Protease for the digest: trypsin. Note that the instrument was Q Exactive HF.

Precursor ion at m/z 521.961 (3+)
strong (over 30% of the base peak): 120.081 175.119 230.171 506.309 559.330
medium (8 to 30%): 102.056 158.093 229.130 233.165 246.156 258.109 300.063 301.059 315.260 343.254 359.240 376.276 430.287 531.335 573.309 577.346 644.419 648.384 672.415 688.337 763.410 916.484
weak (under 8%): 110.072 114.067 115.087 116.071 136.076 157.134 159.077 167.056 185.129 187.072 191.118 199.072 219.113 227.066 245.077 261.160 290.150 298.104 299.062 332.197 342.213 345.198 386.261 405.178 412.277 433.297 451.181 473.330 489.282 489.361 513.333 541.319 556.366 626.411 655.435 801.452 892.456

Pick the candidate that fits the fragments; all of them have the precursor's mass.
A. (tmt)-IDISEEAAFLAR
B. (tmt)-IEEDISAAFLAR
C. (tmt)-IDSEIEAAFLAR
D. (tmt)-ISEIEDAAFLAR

Answer D: (tmt)-ISEIEDAAFLAR. Ion matches (b and y): 8 for A, 8 for B, 8 for C and 14 for D.

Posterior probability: 99%
Fragment annotation:
175.119: y1
246.156: y2
359.240: y3
506.309: y4
577.346: y5
648.384: y6
763.410: y7
892.456: y8
343.254: b1
430.287: b2
559.330: b3
672.415: b4
801.452: b5
916.484: b6
158.093: y1-NH3
229.130: y2-NH3
342.213: y3-NH3
489.282: y4-NH3
412.277: b2-H2O
541.319: b3-H2O
315.260: a1
531.335: a3
644.419: a4
157.134: int LA-CO
159.077: int DA-CO
185.129: int LA
187.072: int DA
191.118: int AF-CO
219.113: int AF
227.066: int ED-H2O
233.165: int FL-CO
245.077: int ED
258.109: int DAA
261.160: int FL
290.150: int AAF
332.197: int AFL
405.178: int DAAF
102.056: imm E
120.081: imm F
230.171: tag ion